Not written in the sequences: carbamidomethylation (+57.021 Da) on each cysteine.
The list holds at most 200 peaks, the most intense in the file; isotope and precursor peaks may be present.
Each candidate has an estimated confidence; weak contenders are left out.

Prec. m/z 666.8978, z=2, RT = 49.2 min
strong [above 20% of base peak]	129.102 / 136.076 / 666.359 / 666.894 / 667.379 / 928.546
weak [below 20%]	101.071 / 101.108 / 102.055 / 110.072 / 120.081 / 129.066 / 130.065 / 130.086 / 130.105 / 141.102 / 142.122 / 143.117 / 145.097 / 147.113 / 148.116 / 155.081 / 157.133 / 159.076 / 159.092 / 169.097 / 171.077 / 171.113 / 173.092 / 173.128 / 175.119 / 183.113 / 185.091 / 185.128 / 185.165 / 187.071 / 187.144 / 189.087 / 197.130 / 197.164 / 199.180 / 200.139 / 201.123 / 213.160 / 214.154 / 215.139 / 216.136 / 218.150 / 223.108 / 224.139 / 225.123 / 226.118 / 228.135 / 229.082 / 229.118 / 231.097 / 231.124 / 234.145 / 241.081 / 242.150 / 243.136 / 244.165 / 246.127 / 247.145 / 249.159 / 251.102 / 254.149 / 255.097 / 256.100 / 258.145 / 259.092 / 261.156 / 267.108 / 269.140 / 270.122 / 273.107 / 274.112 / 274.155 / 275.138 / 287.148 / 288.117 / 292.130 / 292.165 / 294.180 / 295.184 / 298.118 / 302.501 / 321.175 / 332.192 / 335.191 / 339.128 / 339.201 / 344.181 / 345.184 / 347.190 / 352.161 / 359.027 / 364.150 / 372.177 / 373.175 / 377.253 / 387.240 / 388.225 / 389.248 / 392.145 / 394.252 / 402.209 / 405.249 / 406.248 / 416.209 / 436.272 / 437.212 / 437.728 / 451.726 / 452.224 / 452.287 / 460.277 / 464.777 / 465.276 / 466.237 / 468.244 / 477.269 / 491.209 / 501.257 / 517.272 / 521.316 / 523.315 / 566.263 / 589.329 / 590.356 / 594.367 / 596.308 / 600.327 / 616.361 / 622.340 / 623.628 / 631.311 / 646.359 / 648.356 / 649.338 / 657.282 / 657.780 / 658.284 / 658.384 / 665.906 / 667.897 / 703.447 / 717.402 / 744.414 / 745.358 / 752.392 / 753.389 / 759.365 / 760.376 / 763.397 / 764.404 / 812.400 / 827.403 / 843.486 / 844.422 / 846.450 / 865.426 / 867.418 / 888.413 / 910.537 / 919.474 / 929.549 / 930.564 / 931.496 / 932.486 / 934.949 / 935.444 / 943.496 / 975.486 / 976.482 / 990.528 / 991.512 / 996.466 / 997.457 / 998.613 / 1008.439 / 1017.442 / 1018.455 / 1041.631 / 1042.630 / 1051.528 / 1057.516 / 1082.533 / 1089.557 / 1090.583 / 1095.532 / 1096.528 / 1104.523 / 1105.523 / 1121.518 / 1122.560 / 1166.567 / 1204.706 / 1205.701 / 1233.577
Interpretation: KYLPQLLAATSK, 99%
Chemical formula: C62H105N15O17; Calculated monoisotopic mass: 1331.7813 Da; Precursor error: -0.2 ppm; Explained intensity: 32%; Cleavages seen: 8 of 11; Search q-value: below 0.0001; Protein match: Acetylcholinesterase (A0A7M7LV41); Protein positions: 660-671; Organism: Nasonia vitripennis; Precursor neutral mass: 1331.781 Da; Residues the ladder does not order: P4-L6
Fragment annotation:
* 129.10 = y1-H2O
* 928.55 = y9
* 666.89 = p 2+
* 136.08 = Imm-Y
* 147.11 = y1
* 929.55 = y9 isotope
* 405.25 = b3
* 387.24 = b3-H2O
* 1041.63 = y10
* 234.15 = y2
* 130.09 = y1-NH3
* 1204.71 = y11
* 464.78 = y9 2+
* 292.17 = b2
* 1042.63 = y10 isotope
* 477.27 = y5
* 339.20 = internal-LPQ
* 101.11 = a1
* 101.07 = Imm-Q
* 590.36 = y6
* 377.25 = a3
* 1205.70 = y11 isotope
* 406.25 = b3 isotope
* 335.19 = y3
* 388.23 = b3-NH3
* 658.38 = p-NH3 2+
* 452.29 = internal-LPQL
* 274.16 = b2-H2O
* 275.14 = b2-NH3
* 521.32 = y10 2+
* 910.54 = b8-NH3
* 130.11 = y1-H2O isotope
* 148.12 = y1 isotope
* 216.14 = y2-H2O
* 465.28 = y9 2+ isotope
* 998.61 = b9
Apparently also in the isolation window: KHEGLEHAVEDYAETIR, 3+, precursor 666.33. Ions: y1 175.12, y3 389.25, b4 452.22, y5 589.33, y6 752.39, y7 867.42, y8 996.47, y9 1095.53, y10 1166.57

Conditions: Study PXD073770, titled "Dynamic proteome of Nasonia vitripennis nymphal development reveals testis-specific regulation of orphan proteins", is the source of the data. The sample comes from Nasonia vitripennis. The enzyme used for digestion was trypsin. Instrument for these spectra: Q Exactive HF.